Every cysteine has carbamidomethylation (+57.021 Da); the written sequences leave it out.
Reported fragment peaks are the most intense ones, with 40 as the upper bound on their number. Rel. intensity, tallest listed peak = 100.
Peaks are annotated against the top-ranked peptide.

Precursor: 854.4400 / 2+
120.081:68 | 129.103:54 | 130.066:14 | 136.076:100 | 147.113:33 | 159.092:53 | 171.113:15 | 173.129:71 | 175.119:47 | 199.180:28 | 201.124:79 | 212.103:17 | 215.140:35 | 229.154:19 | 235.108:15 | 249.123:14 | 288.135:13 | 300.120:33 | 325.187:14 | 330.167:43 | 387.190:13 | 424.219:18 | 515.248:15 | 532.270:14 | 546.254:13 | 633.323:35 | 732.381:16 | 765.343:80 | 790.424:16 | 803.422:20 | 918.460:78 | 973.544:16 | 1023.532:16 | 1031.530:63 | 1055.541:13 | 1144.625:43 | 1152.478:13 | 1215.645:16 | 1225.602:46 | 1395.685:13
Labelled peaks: 147.113: y1 +K, 532.270: y4 +QQE, 633.323: y5 +T, 732.381: y6 +V, 803.422: y7 +A, 918.460: y8 +D, 1031.530: y9 +L, 1144.625: y10 +L, 1215.645: y11 +A, 201.124: b2 +SL, 330.167: b3 +E, 790.424: b7, 129.103: y1-H2O, 387.190: y3-NH3, 515.248: y4-NH3, 546.254: b5-H2O, 173.129: a2, 171.113: internal AV, 235.108: internal YA, 136.076: Imm-Y
Match: SLEYALLDAVTQQEK - 99%
Modifications: none | Bond coverage: 11 of 14 | Protein: NHL repeat-containing protein 2 (NHLRC2, Q8NBF2) | Taxon: Homo sapiens | Observed mass: 1706.865 Da

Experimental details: Sample from Homo sapiens. Recorded for this sample: material: colon mucosa biopsy (sigmoid); clinical group: ulcerative colitis (non-inflamed tissue); method: nanoLC C18, Q Exactive Plus, positive DDA, label-free. Ions fragmented via HCD.